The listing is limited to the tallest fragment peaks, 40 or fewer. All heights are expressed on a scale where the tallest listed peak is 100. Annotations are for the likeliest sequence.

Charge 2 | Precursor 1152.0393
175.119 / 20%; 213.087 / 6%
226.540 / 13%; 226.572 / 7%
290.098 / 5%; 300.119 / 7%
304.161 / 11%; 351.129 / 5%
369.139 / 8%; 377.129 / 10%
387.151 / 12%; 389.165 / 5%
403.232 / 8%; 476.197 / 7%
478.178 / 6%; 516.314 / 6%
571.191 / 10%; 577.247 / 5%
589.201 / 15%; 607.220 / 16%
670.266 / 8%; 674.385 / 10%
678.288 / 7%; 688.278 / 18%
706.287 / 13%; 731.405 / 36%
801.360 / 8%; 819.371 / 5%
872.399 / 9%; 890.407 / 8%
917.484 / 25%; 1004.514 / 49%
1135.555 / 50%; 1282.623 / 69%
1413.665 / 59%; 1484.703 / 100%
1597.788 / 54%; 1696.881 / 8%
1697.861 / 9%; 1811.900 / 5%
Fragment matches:
* 1484.703 = y13
* 1282.623 = y11
* 1413.665 = y12
* 1597.788 = y14
* 1135.555 = y10
* 1004.514 = y9
* 731.405 = y7
* 917.484 = y8
* 175.119 = y1
* 688.278 = b7-H2O
* 607.220 = b6
* 706.287 = b7
* 387.151 = b4-H2O
* 304.161 = y2
* 674.385 = y6
* 377.129 = internal SSSD
* 872.399 = b9-H2O
* 801.360 = b8-H2O
* 403.232 = y3
* 890.407 = b9
* 300.119 = b3-H2O
* 516.314 = y4
* 213.087 = b2-H2O
* 290.098 = internal SSD
* 819.371 = b8
* 389.165 = internal SSDV
Best hit: ETSSSDVIAMFMSWGGTLVER (99%)
Calculated mass: 2302.0610 Da; Precursor error: +1.3 ppm; Backbone bonds with an ion: 14 of 20; From protein: Peptide/nickel transport system substrate-binding protein (SAMN02745226_00411, A0A1M7S0N2); Residues: 52-72

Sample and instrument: The sample is from Fervidobacterium gondwanense DSM 13020. Proteins extracted by bead-beating, short SDS-PAGE migration, single band excised, cysteine alkylation, trypsin digestion; peptides analysed on Orbitrap Exploris 480 in data-dependent mode; spectral counting quantification. Recorded for this sample: strain: DSM 13020; genome: CP126501. Digestion was done with trypsin. For these measurements the instrument was Orbitrap Exploris 480.